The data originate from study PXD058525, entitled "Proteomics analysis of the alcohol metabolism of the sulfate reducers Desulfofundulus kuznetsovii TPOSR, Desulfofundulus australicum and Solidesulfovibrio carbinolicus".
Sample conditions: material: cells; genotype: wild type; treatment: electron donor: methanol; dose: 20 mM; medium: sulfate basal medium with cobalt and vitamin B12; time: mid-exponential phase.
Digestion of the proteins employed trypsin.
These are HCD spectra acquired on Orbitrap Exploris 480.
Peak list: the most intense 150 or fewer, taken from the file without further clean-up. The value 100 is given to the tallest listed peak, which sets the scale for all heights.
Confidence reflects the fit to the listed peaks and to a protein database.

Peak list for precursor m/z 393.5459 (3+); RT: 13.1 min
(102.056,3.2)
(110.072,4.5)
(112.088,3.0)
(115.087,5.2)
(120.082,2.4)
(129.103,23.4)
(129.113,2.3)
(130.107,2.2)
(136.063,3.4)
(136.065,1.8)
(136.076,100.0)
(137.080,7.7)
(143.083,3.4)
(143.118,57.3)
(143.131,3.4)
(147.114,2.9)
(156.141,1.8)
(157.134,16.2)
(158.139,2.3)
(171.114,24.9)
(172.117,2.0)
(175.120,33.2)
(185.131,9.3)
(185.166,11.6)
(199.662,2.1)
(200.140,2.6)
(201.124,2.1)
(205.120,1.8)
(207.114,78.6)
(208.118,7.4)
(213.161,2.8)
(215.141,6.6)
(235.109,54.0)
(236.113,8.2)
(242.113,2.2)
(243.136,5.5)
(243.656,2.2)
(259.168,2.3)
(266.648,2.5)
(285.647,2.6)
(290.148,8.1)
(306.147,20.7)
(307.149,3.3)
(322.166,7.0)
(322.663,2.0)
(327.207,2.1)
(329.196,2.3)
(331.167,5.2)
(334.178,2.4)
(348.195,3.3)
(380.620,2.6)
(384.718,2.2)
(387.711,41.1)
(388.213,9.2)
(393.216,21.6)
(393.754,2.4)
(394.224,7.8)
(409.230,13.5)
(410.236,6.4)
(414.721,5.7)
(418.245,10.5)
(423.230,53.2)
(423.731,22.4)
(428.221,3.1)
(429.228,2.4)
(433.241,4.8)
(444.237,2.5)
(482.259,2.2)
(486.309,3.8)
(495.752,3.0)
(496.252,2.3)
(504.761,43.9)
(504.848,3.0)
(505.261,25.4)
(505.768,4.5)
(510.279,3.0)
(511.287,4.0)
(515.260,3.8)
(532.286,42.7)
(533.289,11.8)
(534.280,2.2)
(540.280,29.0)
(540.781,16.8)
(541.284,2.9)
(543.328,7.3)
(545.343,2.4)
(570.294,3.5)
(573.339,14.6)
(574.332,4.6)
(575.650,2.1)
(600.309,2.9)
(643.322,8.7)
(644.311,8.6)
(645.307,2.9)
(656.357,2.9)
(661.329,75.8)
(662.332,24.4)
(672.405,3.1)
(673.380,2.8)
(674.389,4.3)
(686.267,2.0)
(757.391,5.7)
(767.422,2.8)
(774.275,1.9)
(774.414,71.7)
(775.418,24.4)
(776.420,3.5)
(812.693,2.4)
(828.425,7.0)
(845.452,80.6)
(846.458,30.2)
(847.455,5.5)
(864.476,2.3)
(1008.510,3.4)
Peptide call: VAYALENKDR (confidence 0.99)
Modified residues: none; Calculated mass: 1177.6091 Da; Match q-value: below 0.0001; From protein: Small ribosomal subunit protein uS19 (rpsS, A0A4P6I3I0); Protein positions: 19-28; Residues the ladder does not order: none
Explained peaks: Imm-E 102.056, Imm-R-NH3 112.088, Imm-R 129.113, Imm-Y 136.076, Imm-Y 13C 137.080, a2 143.118, internal AL-CO 157.134, internal AL-CO 13C 158.139, b2 171.114, b2 13C 172.117, y1 175.120, internal AL 185.131, internal AY-CO 207.114, internal AY-CO 13C 208.118, internal LE-CO 215.141, internal AY 235.109, internal AY 13C 236.113, internal LE 243.136, y4++ 266.648, y2 290.148, internal AYA 306.147, internal AYA 13C 307.149, y5-H2O++ 322.166, y5++ 331.167, b3 334.178, internal YAL 348.195, y6++ 387.711, y6++ 13C 388.213, y7-NH3++ 414.721, y3 418.245, y7++ 423.230, y7++ 13C 423.731, y8-H2O++ 495.752, y8-H2O++ 13C 496.252, y8++ 504.761, y8++ 13C 505.261, y8++ 13C2 505.768, y4-NH3 515.260, y4 532.286, y4 13C 533.289, y9++ 540.280, y9++ 13C 540.781, y9++ 13C2 541.284, y5-H2O 643.322, y5 661.329, y5 13C 662.332, y6-NH3 757.391, y6 774.414, y6 13C 775.418, y6 13C2 776.420, y7-NH3 828.425, y7 845.452, y7 13C 846.458, y7 13C2 847.455, y8 1008.510